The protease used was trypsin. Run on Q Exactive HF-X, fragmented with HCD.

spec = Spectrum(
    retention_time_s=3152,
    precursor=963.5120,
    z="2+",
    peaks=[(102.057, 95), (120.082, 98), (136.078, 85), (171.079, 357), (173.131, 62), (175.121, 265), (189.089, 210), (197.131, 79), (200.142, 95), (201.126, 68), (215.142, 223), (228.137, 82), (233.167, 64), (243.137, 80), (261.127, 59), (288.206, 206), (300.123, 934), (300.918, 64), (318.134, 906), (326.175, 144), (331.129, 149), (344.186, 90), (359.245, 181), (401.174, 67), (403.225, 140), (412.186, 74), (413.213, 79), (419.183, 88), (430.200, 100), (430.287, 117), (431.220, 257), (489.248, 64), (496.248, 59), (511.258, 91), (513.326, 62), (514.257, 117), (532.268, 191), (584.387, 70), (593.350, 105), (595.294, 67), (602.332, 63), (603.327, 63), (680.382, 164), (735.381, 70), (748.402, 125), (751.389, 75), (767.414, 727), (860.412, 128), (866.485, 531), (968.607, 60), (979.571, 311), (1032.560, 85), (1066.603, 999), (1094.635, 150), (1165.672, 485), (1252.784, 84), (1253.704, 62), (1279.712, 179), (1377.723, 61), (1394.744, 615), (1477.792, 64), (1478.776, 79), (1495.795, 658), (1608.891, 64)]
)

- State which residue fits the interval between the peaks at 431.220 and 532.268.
  The gap comes to 101.048. The residue that fits is threonine (T), residue mass 101.048.

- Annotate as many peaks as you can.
  y1 = 175.121 | y2 = 288.206 | y3 = 359.245 | y4 = 430.287 | y5 = 593.350 | y6 = 680.382 | y7 = 767.414 | y8 = 866.485 | y9 = 979.571 | y10 = 1066.603 | y11 = 1165.672 | y12 = 1279.712 | y13 = 1394.744 | y14 = 1495.795 | y14^2 = 748.402 | y15 = 1608.891 | b2 = 189.089 | b3 = 318.134 | b4 = 431.220 | b5 = 532.268 | b8 = 860.412 | y13-17 = 1377.723 | y14-18 = 1477.792 | y14-17 = 1478.776 | b2-18 = 171.079 | b3-18 = 300.123 | b4-18 = 413.213 | b5-18 = 514.257 | a4 = 403.225 | internal-SL-28 = 173.131 | internal-IT-18 = 197.131 | internal-SL = 201.126 | internal-IT = 215.142 | internal-EI = 243.137 | internal-TEI-18 = 326.175 | internal-TN(deam)N = 331.129 | internal-TEI = 344.186 | internal-TN(deam)NV = 430.200 | imm(E) = 102.057 | imm(Y) = 136.078

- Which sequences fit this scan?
  STEITN(deam)NVSLVSSYAAIR
Certainty: 95%